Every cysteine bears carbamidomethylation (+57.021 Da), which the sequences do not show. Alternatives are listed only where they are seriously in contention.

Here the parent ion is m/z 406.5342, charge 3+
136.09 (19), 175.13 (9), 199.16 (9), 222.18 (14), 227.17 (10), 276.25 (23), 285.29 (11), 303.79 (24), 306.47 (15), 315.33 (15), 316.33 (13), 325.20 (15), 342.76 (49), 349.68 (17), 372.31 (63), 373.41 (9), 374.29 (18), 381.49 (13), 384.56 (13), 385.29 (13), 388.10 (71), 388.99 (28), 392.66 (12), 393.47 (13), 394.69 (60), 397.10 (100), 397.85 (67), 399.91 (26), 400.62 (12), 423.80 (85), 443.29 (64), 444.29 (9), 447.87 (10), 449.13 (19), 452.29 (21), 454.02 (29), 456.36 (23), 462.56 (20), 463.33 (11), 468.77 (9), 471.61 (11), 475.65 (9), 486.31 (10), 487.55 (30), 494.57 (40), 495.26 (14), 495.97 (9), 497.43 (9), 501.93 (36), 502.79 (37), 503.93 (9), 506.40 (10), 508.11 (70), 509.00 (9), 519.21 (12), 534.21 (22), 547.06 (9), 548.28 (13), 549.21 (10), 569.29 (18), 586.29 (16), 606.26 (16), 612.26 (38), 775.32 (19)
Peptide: DHPVYYAGPAK
Match probability: 0.90
Mods: none; Mass error: -5.7 ppm; Backbone bonds with an ion: 5 of 10; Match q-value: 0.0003; Precursor neutral mass: 1216.581 Da; Order taken from the database: D1-V4, P9-K11
Assigned peaks:
136.09 19 immonium Y
175.13 9 unassigned
199.16 9 unassigned
222.18 14 y5^2+
227.17 10 unassigned
276.25 23 unassigned
285.29 11 unassigned
303.79 24 y6^2+
306.47 15 unassigned
315.33 15 y3
316.33 13 unassigned
325.20 15 unassigned
342.76 49 unassigned
349.68 17 unassigned
372.31 63 y4
373.41 9 y4 isotope
374.29 18 unassigned
381.49 13 unassigned
384.56 13 unassigned
385.29 13 y7^2+
388.10 71 b6^2+
388.99 28 unassigned
392.66 12 unassigned
393.47 13 unassigned
394.69 60 unassigned
397.10 100 unassigned
397.85 67 unassigned
399.91 26 unassigned
400.62 12 unassigned
423.80 85 b7^2+
443.29 64 y5
444.29 9 y5 isotope
447.87 10 unassigned
449.13 19 b4
452.29 21 b8^2+
454.02 29 unassigned
456.36 23 unassigned
462.56 20 unassigned
463.33 11 unassigned
468.77 9 unassigned
471.61 11 unassigned
475.65 9 unassigned
486.31 10 unassigned
487.55 30 unassigned
494.57 40 unassigned
495.26 14 unassigned
495.97 9 unassigned
497.43 9 unassigned
501.93 36 unassigned
502.79 37 unassigned
503.93 9 unassigned
506.40 10 unassigned
508.11 70 unassigned
509.00 9 unassigned
519.21 12 unassigned
534.21 22 unassigned
547.06 9 unassigned
548.28 13 unassigned
549.21 10 unassigned
569.29 18 unassigned
586.29 16 unassigned
606.26 16 y6
612.26 38 b5
775.32 19 b6

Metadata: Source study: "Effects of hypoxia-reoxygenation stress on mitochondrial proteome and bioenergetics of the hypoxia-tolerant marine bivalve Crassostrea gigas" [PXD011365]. Species: Magallana gigas. Conditions of this sample: material: gill mitochondria; extract: phosphoprotein-enriched mitochondrial proteins. Cleaved with trypsin. Fragment m/z values are accurate only to about 0.5.